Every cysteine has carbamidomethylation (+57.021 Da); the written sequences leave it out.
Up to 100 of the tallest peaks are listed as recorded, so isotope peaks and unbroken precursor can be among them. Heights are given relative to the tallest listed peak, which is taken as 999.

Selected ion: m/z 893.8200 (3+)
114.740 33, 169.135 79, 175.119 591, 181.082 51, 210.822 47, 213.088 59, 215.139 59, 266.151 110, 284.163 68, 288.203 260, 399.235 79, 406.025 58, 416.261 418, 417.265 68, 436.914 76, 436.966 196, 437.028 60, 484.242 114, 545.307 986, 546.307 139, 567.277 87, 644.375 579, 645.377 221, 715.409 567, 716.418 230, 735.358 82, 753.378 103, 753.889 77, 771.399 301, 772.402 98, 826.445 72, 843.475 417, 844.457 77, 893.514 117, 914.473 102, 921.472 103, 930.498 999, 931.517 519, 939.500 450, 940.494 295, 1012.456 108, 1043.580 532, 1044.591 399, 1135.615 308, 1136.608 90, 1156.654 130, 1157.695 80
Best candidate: (carb)-NKVLGSEPAPVSAETLLSQAVEQLR (confident)
Chemical formula: C115H195N33O40
Share of listed intensity explained: 79%
Bonds covered: 13 of 24
From protein: Pleckstrin homology domain-containing family O member 2 (PLEKHO2, Q8TD55)
Precursor neutral mass: 2678.438 Da
Fragment matches:
930.498  y(8)
545.307  y(4)
175.119  y(1)
644.375  y(5)
715.409  y(6)
1043.580  y(9)
939.500  b(9)
416.261  y(3)
843.475  y(7)
1044.591  y(9) iso1
1135.615  b(11)
771.399  b(7)
288.203  y(2)
716.418  y(6) iso1
645.377  y(5) iso1
546.307  y(4) iso1
1156.654  y(10)
484.242  internal PVSAE
266.151  internal PAP
753.378  b(7)-H2O
921.472  b(9)-H2O
772.402  b(7) iso1
399.235  y(3)-NH3
753.889  b(15)-NH3^2
826.445  y(7)-NH3
417.265  y(3) iso1
284.163  internal PVS
215.139  internal TL

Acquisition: Sampled organism(s): Homo sapiens. Fragmentation was done with HCD.